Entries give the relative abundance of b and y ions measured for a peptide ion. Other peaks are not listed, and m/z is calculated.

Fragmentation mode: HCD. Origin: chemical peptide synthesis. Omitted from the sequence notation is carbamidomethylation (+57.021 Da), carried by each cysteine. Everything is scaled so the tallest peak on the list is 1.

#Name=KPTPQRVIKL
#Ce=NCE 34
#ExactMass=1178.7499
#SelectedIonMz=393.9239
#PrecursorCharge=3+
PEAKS
427.285|1.00 <y7^2>
853.562|0.87 <y7>
132.102|0.45 <y1>
526.335|0.38 <y9^2>
260.197|0.35 <y2>
477.808|0.22 <y8^2>
460.787|0.20 <b8^2>
226.155|0.17 <b2>
920.568|0.10 <b8>
954.609|0.10 <y8>
524.835|0.09 <b9^2>
354.711|0.06 <b6^2>
404.245|0.06 <b7^2>
756.509|0.06 <y6>
327.203|0.03 <b3>
373.281|0.03 <y3>
628.450|0.03 <y5>

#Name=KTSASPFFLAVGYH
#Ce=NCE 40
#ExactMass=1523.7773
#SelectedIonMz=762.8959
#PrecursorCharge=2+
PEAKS
156.077|1.00 <y1>
376.162|0.27 <y3>
475.230|0.19 <y4>
319.140|0.15 <y2>
546.267|0.13 <y5>
659.351|0.06 <y6>
866.441|0.05 <b8>
1050.562|0.05 <b10>
230.150|0.04 <b2>
719.372|0.03 <b7>
806.420|0.03 <y7>
317.182|0.02 <b3>
388.219|0.02 <b4>
979.525|0.02 <b9>
1137.573|0.01 <y10>

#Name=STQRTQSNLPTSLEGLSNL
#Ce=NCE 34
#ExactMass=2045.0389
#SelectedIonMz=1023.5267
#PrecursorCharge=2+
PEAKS
1016.512|1.00 <b9>
903.428|0.37 <b8>
1543.771|0.22 <b14>
702.353|0.14 <b6>
1414.729|0.14 <b13>
1214.612|0.13 <b11>
1301.644|0.13 <b12>
1030.542|0.11 <y10>
246.145|0.10 <y2>
789.385|0.10 <b7>
1600.792|0.09 <b15>
473.247|0.08 <b4>
333.177|0.07 <y3>
508.760|0.07 <b9^2>
503.282|0.05 <y5>
557.286|0.04 <b10^2>
574.294|0.04 <b5>
772.389|0.04 <b14^2>
800.900|0.04 <b15^2>
1113.565|0.04 <b10>
1713.877|0.04 <b16>
857.442|0.03 <b16^2>
132.102|0.02 <y1>

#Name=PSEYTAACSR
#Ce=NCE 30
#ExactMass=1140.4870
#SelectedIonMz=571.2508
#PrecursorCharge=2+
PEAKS
1044.442|1.00 <y9>
665.304|0.82 <y6>
957.409|0.81 <y8>
828.367|0.80 <y7>
564.256|0.60 <y5>
185.092|0.50 <b2>
314.135|0.48 <b3>
493.219|0.32 <y4>
175.119|0.18 <y1>
477.198|0.15 <b4>
422.182|0.10 <y3>
262.151|0.06 <y2>

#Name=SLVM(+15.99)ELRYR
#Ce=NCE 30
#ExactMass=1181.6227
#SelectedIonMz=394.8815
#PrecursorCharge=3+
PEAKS
491.761|1.00 <y7^2>
442.226|0.40 <y6^2>
201.123|0.23 <b2>
304.187|0.21 <y4^2>
175.119|0.17 <y1>
548.303|0.10 <y8^2>
368.709|0.06 <y5^2>
338.182|0.04 <y2>

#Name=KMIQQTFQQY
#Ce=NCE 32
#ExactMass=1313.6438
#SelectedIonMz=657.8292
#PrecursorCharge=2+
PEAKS
182.081|1.00 <y1>
877.460|0.91 <b7>
730.392|0.77 <b6>
1005.519|0.62 <b8>
373.227|0.47 <b3>
310.140|0.44 <y2>
629.344|0.38 <b5>
501.285|0.31 <b4>
260.143|0.19 <b2>
365.699|0.19 <b6^2>
439.234|0.11 <b7^2>
438.198|0.09 <y3>
567.292|0.09 <b9^2>
315.176|0.08 <b5^2>
1133.577|0.08 <b9>

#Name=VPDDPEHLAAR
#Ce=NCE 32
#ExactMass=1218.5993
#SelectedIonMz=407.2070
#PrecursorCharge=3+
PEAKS
397.219|1.00 <y7^2>
793.432|0.68 <y7>
430.277|0.62 <y4>
317.193|0.55 <y3>
567.336|0.54 <y5>
284.172|0.44 <y5^2>
512.246|0.32 <y9^2>
454.733|0.25 <y8^2>
696.379|0.22 <y6>
560.773|0.21 <y10^2>
175.119|0.18 <y1>
1023.485|0.15 <y9>
908.458|0.11 <y8>
246.156|0.08 <y2>
348.693|0.06 <y6^2>
312.155|0.04 <b3>
197.128|0.03 <b2>
427.182|0.03 <b4>
653.278|0.01 <b6>

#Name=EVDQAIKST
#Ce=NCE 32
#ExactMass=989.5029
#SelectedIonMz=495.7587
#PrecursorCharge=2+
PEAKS
335.193|1.00 <y3>
762.399|0.45 <y7>
519.314|0.36 <y5>
120.066|0.31 <y1>
448.277|0.30 <y4>
207.098|0.21 <y2>
229.118|0.15 <b2>
543.241|0.10 <b5>
647.372|0.10 <y6>
472.204|0.03 <b4>
656.325|0.03 <b6>
871.452|0.03 <b8>
381.703|0.02 <y7^2>
861.468|0.02 <y8>

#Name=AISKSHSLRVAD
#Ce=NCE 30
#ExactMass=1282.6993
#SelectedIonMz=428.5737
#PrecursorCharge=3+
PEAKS
550.296|1.00 <y10^2>
660.367|0.21 <y6>
884.458|0.19 <y8>
442.733|0.17 <y8^2>
606.838|0.13 <y11^2>
185.128|0.09 <b2>
399.217|0.09 <y7^2>
506.780|0.09 <y9^2>
797.426|0.09 <y7>
573.336|0.07 <y5>
460.251|0.04 <y4>
134.045|0.02 <y1>
312.677|0.01 <b6^2>
540.320|0.01 <b10^2>

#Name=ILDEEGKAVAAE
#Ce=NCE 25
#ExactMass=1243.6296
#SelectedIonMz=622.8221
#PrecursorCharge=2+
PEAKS
1018.469|1.00 <y10>
227.175|0.52 <b2>
219.098|0.42 <y2>
1026.547|0.40 <b10>
148.060|0.34 <y1>
955.509|0.34 <b9>
290.135|0.24 <y3>
549.295|0.23 <b11^2>
645.357|0.23 <y7>
1097.584|0.20 <b11>
342.202|0.18 <b3>
513.777|0.18 <b10^2>
774.399|0.16 <y8>
903.442|0.15 <y9>
471.245|0.11 <b4>
1131.553|0.11 <y11>
856.441|0.10 <b8>
566.280|0.09 <y11^2>
600.288|0.09 <b5>
478.258|0.03 <b9^2>
509.738|0.03 <y10^2>
588.335|0.03 <y6>
657.309|0.03 <b6>
785.404|0.03 <b7>
389.203|0.02 <y4>
460.240|0.02 <y5>

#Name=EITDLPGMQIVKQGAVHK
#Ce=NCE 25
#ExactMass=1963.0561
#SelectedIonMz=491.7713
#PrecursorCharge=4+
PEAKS
464.931|1.00 <y13^3>
696.893|0.87 <y13^2>
648.366|0.25 <y12^2>
502.626|0.16 <y14^3>
490.306|0.15 <y9^2>
554.335|0.12 <y10^2>
433.764|0.07 <y8^2>
459.209|0.07 <b4>
753.435|0.07 <y14^2>
572.293|0.06 <b5>
243.134|0.05 <b2>
619.856|0.05 <y11^2>
726.367|0.05 <b7>
147.113|0.04 <y1>
384.230|0.04 <y7^2>
574.650|0.04 <y16^3>
511.299|0.03 <y5>
639.357|0.03 <y6>
369.893|0.02 <y10^3>
413.573|0.02 <y11^3>
432.580|0.02 <y12^3>
669.345|0.02 <b6>
767.452|0.02 <y7>
866.521|0.02 <y8>
383.240|0.01 <y3>
727.390|0.01 <b13^2>

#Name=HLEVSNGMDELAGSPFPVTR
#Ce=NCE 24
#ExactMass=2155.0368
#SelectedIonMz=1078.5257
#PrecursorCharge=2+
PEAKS
251.150|1.00 <b2>
479.261|0.57 <b4>
1905.901|0.54 <y18>
860.462|0.53 <y8>
1677.790|0.49 <y16>
472.288|0.48 <y4>
716.409|0.47 <y6>
931.500|0.47 <y9>
380.193|0.41 <b3>
1476.715|0.35 <y14>
983.425|0.29 <b9>
1590.758|0.29 <y15>
566.293|0.28 <b5>
1776.859|0.28 <y17>
680.336|0.26 <b6>
1173.626|0.26 <y11>
1225.552|0.26 <b11>
1044.584|0.25 <y10>
1440.642|0.25 <b14>
1288.653|0.23 <y12>
803.441|0.21 <y7>
1296.589|0.21 <b12>
868.398|0.18 <b8>
1009.996|0.16 <y19^2>
175.119|0.15 <y1>
1684.764|0.15 <b16>
1112.468|0.14 <b10>
1981.932|0.13 <b19>

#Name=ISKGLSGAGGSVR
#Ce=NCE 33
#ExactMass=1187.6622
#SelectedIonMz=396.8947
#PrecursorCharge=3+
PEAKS
475.262|1.00 <y5>
860.458|0.30 <y10>
418.241|0.27 <y4>
690.353|0.24 <y8>
603.321|0.20 <y7>
175.119|0.17 <y1>
361.219|0.15 <y3>
546.299|0.14 <y6>
274.187|0.09 <y2>
538.296|0.09 <y12^2>
494.780|0.06 <y11^2>
643.377|0.06 <b7>
803.437|0.06 <y9>
201.123|0.05 <b2>
386.240|0.05 <b4>
181.113|0.03 <y3^2>
209.624|0.02 <y4^2>
273.653|0.01 <y6^2>